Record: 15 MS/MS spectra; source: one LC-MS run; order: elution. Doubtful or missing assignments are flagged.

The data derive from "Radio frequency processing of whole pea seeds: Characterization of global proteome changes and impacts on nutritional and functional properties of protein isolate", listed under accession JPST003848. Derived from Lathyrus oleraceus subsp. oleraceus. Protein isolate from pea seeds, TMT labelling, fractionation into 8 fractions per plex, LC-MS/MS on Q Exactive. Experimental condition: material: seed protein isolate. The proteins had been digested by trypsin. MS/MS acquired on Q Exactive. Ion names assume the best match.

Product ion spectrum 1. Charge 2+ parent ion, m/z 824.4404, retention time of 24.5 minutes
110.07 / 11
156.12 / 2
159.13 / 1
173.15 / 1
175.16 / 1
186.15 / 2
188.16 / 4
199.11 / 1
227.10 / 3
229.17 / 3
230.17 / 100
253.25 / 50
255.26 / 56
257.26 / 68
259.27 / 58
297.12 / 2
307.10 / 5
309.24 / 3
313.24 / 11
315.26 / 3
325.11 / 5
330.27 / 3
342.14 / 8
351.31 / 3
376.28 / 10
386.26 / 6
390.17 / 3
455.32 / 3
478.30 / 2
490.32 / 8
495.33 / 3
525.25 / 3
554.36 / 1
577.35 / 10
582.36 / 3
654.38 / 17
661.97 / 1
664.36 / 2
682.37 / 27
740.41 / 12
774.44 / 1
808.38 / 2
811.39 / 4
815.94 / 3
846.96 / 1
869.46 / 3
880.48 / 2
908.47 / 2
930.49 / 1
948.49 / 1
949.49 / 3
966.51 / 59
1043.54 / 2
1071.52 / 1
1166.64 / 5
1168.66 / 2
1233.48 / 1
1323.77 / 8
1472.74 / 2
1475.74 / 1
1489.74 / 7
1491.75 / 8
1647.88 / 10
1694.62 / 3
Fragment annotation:
110.07 Imm-H
230.17 tag ion
376.28 y1
390.17 internal PEY
490.32 y2
577.35 y3
654.38 a3
664.36 b3-H2O
682.37 b3
740.41 y4
815.94 parent-NH3²⁺
869.46 y5
880.48 a5
908.47 b5
948.49 y6-H2O
949.49 y6-NH3
966.51 y6
1043.54 a6
1071.52 b6
1647.88 parent
Suggested sequence: [+229.1629]-SHK[+100.0160]PEYSNK[+229.1629]
Match confidence: 85%
Alternative assignments: -
Chemical formula: C67[13C]8H116N16[15N]2O23; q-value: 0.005

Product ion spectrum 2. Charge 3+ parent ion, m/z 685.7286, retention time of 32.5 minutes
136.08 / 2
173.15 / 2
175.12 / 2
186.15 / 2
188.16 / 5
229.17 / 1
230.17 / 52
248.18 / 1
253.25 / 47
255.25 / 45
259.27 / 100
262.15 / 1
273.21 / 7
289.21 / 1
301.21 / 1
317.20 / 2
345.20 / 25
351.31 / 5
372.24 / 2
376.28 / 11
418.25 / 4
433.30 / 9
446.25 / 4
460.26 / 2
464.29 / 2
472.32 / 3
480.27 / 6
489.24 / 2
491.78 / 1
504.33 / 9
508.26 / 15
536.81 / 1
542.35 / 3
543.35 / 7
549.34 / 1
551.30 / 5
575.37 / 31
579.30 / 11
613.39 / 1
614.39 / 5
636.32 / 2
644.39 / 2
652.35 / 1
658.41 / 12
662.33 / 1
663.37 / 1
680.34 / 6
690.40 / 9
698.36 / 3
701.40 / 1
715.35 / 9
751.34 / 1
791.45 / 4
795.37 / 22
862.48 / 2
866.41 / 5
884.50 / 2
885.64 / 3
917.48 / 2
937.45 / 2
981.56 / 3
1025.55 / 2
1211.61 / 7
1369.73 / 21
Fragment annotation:
230.17 tag ion
289.21 a1
317.20 b1
376.28 y1
418.25 a2
446.25 b2
504.33 y2
536.81 b6²⁺
658.41 y4
715.35 b5
884.50 y6
981.56 y7
Suggested sequence: [+229.1629]-SEPGDK[+229.1629]PPEPGQK[+229.1629] at M+2
Match confidence: 80%
Alternative assignments: -

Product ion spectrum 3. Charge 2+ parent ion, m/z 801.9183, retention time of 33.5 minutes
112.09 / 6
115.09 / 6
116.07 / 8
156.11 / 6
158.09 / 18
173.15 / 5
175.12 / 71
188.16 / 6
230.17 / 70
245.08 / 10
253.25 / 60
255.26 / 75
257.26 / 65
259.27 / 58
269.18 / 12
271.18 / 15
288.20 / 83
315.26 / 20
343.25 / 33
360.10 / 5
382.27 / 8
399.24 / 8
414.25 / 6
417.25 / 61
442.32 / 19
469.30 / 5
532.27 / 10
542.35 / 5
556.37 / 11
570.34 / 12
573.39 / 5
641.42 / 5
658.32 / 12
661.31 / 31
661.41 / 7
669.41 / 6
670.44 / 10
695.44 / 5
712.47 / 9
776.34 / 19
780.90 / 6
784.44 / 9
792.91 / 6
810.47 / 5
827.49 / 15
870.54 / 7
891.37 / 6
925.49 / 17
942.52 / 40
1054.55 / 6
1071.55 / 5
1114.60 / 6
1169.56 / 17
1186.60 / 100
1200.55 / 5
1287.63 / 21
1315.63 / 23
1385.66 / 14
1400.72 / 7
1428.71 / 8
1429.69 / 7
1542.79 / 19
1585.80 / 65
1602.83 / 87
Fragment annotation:
112.09 Imm-R-NH3
158.09 y1-NH3
175.12 y1
230.17 tag ion
245.08 internal DE
271.18 y2-NH3
288.20 y2
315.26 a1
343.25 b1
360.10 internal DDE
399.24 y3-H2O
414.25 b5²⁺
417.25 y3
442.32 b2
532.27 y4
556.37 b3
658.32 b9²⁺
661.31 y5
695.44 b4-NH3
712.47 b4
776.34 y6
792.91 parent-H2O²⁺
810.47 b5-NH3
827.49 b5
891.37 y7
925.49 b6-NH3
942.52 b6
1071.55 b7
1169.56 b8-NH3
1186.60 b8
1287.63 a9
1315.63 b9
1400.72 a10
1428.71 b10
1602.83 parent
Suggested sequence: [+229.1629]-LVNRDDEDELR
Match confidence: 99%
Alternative assignments: -
Chemical formula: C63[13C]4H112N19[15N]O25; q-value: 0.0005

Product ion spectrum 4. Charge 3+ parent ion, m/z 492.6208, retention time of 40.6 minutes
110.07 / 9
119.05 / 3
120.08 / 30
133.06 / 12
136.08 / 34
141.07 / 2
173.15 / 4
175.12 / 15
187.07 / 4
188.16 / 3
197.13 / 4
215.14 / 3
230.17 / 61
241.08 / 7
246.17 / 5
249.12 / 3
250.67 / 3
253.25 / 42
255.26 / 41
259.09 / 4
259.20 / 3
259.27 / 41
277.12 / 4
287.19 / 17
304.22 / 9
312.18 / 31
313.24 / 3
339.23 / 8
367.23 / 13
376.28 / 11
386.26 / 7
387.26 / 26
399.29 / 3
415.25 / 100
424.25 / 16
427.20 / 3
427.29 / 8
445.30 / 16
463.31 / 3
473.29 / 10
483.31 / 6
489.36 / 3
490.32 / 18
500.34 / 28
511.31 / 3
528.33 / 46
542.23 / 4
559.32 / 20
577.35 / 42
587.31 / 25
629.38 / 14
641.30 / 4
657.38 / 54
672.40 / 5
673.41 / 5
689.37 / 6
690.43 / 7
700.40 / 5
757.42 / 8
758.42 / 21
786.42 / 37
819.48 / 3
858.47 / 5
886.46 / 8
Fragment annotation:
133.06 y1
230.17 tag ion
241.08 internal EE-H2O
259.09 internal EE
259.20 a1
287.19 b1
387.26 a2
415.25 b2
427.29 internal SK[+229.1629]-H2O
445.30 internal SK[+229.1629]
473.29 y2-NH3
490.32 y2
500.34 a3
511.31 b3-NH3
528.33 b3
577.35 y3
629.38 a4
657.38 b4
672.40 b8²⁺
673.41 y4-NH3
690.43 y4
758.42 a5
786.42 b5
819.48 y5
Suggested sequence: [+229.1629]-GQIEELSK[+229.1629]N
Match confidence: 99%
Alternative assignments: -
Chemical formula: C58[13C]8H112N14[15N]2O21; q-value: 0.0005

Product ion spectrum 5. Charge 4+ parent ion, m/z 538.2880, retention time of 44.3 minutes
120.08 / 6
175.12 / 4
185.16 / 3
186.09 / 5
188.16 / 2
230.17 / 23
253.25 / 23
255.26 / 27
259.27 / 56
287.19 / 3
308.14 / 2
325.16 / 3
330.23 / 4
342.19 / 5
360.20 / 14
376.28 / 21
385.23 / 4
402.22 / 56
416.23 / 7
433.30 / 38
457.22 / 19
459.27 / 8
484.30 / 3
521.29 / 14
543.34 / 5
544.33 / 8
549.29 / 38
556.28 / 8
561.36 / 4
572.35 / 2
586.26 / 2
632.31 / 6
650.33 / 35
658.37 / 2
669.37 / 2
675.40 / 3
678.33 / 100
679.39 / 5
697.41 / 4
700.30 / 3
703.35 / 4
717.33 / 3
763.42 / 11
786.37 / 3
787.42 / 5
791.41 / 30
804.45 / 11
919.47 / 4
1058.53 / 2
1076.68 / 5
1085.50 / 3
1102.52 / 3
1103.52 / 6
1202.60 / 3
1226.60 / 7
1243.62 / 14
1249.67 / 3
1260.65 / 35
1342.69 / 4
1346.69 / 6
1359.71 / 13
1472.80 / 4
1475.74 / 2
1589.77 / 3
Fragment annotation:
120.08 Imm-F
186.09 internal GQ
230.17 tag ion
287.19 b1
342.19 internal GQR
376.28 y1
402.22 b2
433.30 y2
457.22 internal GQRN[+0.9840]
521.29 a3
543.34 y3-H2O
544.33 y3-NH3
549.29 b3
561.36 y3
650.33 a4
658.37 y4-NH3
675.40 y4
678.33 b4
763.42 a5
787.42 y5-NH3
791.41 b5
804.45 y5
919.47 y6
1058.53 b8-NH3
1243.62 y9-NH3
1260.65 y9
1342.69 y10-NH3
1346.69 b10
1359.71 y10
1472.80 y11
1475.74 b11
1589.77 b12
Suggested sequence: [+229.1629]-GDFELVGQRN[+0.9840]ENQGK[+229.1629]
Match confidence: 95%
Alternative assignments: -
Chemical formula: C86[13C]8H150N24[15N]2O31; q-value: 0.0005

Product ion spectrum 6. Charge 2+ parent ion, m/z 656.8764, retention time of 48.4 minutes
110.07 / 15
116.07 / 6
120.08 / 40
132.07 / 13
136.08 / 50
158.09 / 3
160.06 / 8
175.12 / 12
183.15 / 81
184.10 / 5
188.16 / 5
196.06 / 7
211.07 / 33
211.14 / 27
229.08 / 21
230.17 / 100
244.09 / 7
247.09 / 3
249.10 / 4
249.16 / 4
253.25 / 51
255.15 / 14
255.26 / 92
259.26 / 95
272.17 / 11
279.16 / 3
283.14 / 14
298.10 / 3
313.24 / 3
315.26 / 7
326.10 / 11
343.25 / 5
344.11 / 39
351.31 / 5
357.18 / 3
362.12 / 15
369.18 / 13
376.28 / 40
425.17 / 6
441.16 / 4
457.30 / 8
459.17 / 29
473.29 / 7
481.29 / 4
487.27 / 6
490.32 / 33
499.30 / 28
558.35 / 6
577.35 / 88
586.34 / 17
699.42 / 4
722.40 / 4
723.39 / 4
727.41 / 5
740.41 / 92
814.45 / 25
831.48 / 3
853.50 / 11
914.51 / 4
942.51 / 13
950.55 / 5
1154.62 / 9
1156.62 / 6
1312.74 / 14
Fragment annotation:
158.09 y1-NH3
175.12 y1
230.17 tag ion
255.15 y2-NH3
272.17 y2
315.26 a1
343.25 b1
457.30 b2
481.29 y4-H2O
499.30 y4
558.35 a3
586.34 b3
699.42 b4
727.41 y6
814.45 b5
914.51 a6
942.51 b6
1312.74 parent
Suggested sequence: [+229.1629]-LNQ[+0.9840]LDQVPR
Match confidence: 90%
Alternative assignments: -
Chemical formula: C54[13C]4H98N15[15N]O18; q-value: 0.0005; Source protein: Cupin type-1 domain-containing protein (KIW84_032049, A0A9D4XTC5)

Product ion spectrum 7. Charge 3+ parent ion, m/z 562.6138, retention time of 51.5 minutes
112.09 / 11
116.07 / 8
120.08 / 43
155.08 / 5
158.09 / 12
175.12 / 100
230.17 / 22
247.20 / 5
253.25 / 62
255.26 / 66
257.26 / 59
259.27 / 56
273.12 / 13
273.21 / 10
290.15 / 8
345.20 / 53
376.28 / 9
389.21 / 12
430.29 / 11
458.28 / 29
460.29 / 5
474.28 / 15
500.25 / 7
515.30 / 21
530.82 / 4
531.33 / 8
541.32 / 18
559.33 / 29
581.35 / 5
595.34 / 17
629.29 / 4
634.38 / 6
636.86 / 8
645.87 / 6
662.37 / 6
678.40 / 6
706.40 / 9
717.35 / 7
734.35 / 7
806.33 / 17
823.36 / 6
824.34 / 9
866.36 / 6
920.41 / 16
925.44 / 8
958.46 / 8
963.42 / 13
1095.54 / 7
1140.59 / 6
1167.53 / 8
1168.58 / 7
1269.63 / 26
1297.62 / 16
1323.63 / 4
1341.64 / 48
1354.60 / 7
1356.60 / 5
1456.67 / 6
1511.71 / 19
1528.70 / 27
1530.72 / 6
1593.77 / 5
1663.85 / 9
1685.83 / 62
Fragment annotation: no assignments
Suggested sequence: not identified

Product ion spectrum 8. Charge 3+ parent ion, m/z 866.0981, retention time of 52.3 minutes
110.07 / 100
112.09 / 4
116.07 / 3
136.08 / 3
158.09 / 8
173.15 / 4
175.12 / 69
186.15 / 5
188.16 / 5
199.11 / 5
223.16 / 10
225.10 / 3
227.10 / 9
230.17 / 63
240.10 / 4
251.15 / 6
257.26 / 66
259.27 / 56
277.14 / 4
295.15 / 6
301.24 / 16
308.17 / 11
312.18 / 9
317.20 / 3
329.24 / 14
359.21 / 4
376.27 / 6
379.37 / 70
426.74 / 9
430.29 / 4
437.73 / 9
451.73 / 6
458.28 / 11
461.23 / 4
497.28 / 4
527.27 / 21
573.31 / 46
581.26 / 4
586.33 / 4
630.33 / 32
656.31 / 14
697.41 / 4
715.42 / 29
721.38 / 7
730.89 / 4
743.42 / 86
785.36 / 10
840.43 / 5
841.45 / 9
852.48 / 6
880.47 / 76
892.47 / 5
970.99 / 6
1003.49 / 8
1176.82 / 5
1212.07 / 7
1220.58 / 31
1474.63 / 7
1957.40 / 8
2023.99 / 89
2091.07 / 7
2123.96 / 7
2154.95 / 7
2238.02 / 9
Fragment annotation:
110.07 Imm-H
112.09 Imm-R-NH3
158.09 y1-NH3
175.12 y1
223.16 internal LH-CO
225.10 internal SH
230.17 tag ion
251.15 internal LH
295.15 y2-NH3
301.24 a1
308.17 internal GLH
312.18 y2
329.24 b1
430.29 a2
458.28 b2
497.28 b7²⁺
527.27 y4
573.31 b3
630.33 b4
656.31 y5
715.42 a5
721.38 b11²⁺
743.42 b5
785.36 y6
852.48 a6
880.47 b6
970.99 b15²⁺
1003.49 y17-H2O²⁺
2023.99 y17
Suggested sequence: [+229.1629]-VEDGLHIISPELQEEEQSHR and a sodium ion in place of a proton (+21.982 Da), position not fixed by the fragments
Match confidence: 90%
Alternative assignments: -
Source protein: Cupin type-1 domain-containing protein (KIW84_061704, A0A9D4W4Y0)

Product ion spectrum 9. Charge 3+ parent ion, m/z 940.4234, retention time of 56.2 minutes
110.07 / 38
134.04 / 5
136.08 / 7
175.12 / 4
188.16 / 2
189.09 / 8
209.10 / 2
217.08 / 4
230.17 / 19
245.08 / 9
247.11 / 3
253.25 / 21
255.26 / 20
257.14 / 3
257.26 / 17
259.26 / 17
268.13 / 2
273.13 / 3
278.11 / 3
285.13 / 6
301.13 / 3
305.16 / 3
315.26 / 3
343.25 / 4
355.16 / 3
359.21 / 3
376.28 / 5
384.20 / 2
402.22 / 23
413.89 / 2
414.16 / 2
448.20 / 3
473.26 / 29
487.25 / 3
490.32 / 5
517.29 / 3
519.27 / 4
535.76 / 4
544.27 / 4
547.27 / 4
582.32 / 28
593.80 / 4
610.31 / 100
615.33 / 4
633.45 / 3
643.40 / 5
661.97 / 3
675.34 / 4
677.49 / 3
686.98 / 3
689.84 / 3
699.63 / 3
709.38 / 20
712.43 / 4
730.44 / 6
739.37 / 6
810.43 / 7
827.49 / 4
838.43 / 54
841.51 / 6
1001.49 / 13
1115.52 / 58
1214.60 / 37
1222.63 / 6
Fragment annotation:
110.07 Imm-H
134.04 y1
136.08 Imm-Y
189.09 internal ST
209.10 internal AH
217.08 internal SE
230.17 tag ion
245.08 y2-H2O
257.14 internal FH-CO
273.13 internal HY-CO
278.11 internal YN
285.13 internal FH
301.13 internal HY
384.20 internal VFH
402.22 b2
448.20 internal FHY
473.26 b3
547.27 internal YVFH
582.32 a4
610.31 b4
709.38 b5
810.43 a6
838.43 b6
1001.49 b7
1115.52 b8
1214.60 b9
Suggested sequence: [+229.1629]-GDAHVEYNVYVFHYPSTSSSSED
Match confidence: 90%
Alternative assignments: -
Chemical formula: C122[13C]4H176N29[15N]O44; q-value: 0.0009; Source protein: Dirigent protein (KIW84_032295, A0A9D4XSX2)

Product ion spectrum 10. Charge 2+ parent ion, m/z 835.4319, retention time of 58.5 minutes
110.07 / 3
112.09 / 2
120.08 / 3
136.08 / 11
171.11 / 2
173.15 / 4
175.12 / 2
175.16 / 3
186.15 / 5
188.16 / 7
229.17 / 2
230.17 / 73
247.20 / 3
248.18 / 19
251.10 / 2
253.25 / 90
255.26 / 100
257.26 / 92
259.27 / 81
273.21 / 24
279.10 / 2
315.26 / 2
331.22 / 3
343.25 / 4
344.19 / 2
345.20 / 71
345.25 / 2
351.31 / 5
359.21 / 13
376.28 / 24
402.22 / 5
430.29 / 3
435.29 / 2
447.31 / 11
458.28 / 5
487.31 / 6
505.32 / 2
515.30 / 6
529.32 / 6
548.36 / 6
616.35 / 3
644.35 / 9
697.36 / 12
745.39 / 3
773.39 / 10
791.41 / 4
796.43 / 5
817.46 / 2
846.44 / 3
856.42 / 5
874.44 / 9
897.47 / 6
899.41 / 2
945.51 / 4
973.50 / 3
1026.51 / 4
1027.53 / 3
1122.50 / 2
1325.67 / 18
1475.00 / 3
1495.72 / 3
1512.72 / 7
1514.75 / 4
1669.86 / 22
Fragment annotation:
230.17 tag ion
345.20 b1
376.28 y1
402.22 b2
430.29 y2-NH3
447.31 y2
487.31 a3
515.30 b3
616.35 a4
644.35 b4
745.39 a5
773.39 b5
796.43 y5
846.44 a6
856.42 b6-H2O
874.44 b6
897.47 y6
1026.51 y7
1325.67 y10
1669.86 parent
Suggested sequence: [+229.1629]-N[+0.9840]GLEETIC[+45.9877]SAK[+229.1629]
Match confidence: 90%
Alternative assignments: -

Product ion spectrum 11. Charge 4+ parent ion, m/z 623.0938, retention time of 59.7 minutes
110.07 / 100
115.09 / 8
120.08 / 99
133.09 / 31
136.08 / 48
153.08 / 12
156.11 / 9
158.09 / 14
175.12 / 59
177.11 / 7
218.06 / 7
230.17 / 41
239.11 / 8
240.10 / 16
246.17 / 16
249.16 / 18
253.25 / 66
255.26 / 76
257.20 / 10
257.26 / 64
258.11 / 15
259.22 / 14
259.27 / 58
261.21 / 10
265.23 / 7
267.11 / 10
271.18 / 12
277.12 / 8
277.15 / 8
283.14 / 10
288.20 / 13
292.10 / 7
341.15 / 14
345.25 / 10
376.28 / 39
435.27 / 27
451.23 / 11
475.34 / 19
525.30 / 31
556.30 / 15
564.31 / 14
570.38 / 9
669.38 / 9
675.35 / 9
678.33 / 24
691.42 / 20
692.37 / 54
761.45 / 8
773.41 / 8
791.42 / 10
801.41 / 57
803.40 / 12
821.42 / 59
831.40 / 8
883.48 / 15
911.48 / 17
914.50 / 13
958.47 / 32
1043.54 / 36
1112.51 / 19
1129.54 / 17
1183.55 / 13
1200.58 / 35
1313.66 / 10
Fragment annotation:
110.07 Imm-H
120.08 Imm-F
230.17 tag ion
341.15 internal PQD
376.28 y1
475.34 y2
525.30 b3
691.42 y4
773.41 a5
801.41 b5
914.50 b6
1043.54 b7
Suggested sequence: [+229.1629]-GTHFEIEVTPQDTISEVK[+229.1629] at M+1
Match confidence: 85%
Alternative assignments: -
Chemical formula: C105[13C]8H180N24[15N]2O36; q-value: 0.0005; Source protein: Ubiquitin receptor RAD23 (KIW84_066126, A0A9D4WIP7)

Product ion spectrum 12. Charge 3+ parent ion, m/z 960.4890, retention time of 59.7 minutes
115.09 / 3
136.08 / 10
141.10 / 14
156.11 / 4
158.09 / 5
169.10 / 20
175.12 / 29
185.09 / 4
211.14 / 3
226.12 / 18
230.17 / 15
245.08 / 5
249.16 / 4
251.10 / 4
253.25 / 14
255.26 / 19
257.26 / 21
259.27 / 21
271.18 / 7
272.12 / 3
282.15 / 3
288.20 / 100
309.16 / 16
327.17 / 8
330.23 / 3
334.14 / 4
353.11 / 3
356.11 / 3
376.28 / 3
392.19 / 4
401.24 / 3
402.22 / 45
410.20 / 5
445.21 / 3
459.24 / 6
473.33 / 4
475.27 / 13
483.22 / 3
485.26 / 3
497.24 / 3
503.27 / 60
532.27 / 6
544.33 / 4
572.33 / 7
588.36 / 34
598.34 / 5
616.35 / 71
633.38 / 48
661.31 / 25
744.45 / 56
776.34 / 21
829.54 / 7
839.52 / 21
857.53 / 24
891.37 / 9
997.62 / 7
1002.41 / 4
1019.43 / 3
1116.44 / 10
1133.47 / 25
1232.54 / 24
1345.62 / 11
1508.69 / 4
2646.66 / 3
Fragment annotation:
136.08 Imm-Y
141.10 internal PA-CO
158.09 y1-NH3
169.10 internal PA
175.12 y1
211.14 internal IP
226.12 internal PAG
230.17 tag ion
245.08 internal DE
251.10 internal SY
271.18 y2-NH3
288.20 y2
327.17 internal PAGT
532.27 y4
661.31 y5
744.45 b5
776.34 y6
829.54 a6
839.52 b6-H2O
857.53 b6
891.37 y7
1002.41 y8-NH3
1019.43 y8
1116.44 y9-NH3
1133.47 y9
1232.54 y10
1345.62 y11
1508.69 y12
Suggested sequence: GDTIK[+229.1629]IPAGTTSYLVNQDDEEDLR
Match confidence: 50%
Alternative assignments: GDTIK[+229.1629]LPAGTTSYLVNQDDEEDLR (confidence 50%)
These differ only by I and L, which have the same mass.

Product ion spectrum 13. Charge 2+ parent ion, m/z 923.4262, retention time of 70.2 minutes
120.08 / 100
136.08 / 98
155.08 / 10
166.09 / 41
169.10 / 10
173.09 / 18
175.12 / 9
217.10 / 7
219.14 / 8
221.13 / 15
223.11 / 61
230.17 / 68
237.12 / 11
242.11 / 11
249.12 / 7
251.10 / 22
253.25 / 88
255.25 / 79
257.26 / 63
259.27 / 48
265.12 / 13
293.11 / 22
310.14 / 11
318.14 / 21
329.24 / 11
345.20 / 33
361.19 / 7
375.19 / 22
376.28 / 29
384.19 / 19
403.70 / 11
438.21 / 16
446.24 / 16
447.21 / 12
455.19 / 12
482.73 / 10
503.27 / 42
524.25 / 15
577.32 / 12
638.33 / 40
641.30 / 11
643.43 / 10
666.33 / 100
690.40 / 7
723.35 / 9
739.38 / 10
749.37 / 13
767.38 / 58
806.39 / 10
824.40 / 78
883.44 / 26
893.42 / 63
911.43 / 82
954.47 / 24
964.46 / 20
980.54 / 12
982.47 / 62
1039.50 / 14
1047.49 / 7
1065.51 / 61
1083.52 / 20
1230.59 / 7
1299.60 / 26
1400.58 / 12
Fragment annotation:
120.08 Imm-F
136.08 Imm-Y
155.08 internal AT-H2O
166.09 y1
173.09 internal AT
221.13 internal TF-CO
223.11 internal SY-CO
230.17 tag ion
237.12 y2
249.12 internal TF
251.10 internal SY
265.12 internal YT
293.11 internal YE
345.20 b1
446.24 b2
503.27 b3
638.33 a4
666.33 b4
739.38 a5
749.37 b5-H2O
767.38 b5
806.39 b6-H2O
824.40 b6
883.44 a7
893.42 b7-H2O
911.43 b7
954.47 a8
964.46 b8-H2O
982.47 b8
1065.51 b9-H2O
1083.52 b9
1230.59 b10
1299.60 b11-H2O
Suggested sequence: [+229.1629]-DTGYTGSATFSYEAF
Match confidence: 99%
Alternative assignments: -
Chemical formula: C81[13C]4H117N16[15N]O29; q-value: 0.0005

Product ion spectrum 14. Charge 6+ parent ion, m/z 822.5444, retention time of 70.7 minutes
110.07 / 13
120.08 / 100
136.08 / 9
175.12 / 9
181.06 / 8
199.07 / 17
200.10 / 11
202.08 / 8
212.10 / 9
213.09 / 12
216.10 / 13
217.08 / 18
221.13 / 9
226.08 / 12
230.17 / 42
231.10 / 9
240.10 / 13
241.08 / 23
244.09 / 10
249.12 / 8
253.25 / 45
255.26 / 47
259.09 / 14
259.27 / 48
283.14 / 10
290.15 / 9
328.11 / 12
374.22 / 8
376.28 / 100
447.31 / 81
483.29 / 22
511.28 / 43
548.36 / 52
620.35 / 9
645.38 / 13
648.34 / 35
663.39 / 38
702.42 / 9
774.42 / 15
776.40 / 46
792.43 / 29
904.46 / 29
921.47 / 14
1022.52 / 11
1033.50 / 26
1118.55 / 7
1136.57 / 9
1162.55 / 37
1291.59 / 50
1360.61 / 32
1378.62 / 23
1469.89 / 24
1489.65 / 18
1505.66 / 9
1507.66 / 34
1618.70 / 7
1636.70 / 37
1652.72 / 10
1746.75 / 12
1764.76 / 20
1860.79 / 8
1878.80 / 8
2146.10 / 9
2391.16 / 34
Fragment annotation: no assignments
Suggested sequence: not identified

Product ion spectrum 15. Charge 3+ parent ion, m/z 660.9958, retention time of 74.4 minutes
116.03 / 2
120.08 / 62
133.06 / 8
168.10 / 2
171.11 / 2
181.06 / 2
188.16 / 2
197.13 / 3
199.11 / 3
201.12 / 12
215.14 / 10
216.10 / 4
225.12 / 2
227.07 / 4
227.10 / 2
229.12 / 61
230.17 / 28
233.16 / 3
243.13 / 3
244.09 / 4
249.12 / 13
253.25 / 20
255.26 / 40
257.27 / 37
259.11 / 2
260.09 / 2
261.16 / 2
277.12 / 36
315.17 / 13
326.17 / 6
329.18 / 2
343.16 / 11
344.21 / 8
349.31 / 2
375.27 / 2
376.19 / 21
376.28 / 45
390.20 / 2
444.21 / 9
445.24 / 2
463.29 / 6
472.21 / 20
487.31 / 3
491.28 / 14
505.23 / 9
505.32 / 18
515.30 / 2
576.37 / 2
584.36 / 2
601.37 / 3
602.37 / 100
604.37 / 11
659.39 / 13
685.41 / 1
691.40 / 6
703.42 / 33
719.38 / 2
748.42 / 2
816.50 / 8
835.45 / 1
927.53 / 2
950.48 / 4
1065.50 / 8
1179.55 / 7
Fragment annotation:
116.03 y1-NH3
120.08 Imm-F
133.06 y1
230.17 tag ion
244.09 y2-H2O
344.21 b1
463.29 a2
491.28 b2
576.37 a3
604.37 b3
691.40 b4
748.42 b5
835.45 b6
950.48 b7
1065.50 b8
1179.55 b9
Suggested sequence: [+229.1629]-NFLSGSDDNVISQIEN
Match confidence: 98%
Alternative assignments: -
Chemical formula: C81[13C]4H134N21[15N]O32; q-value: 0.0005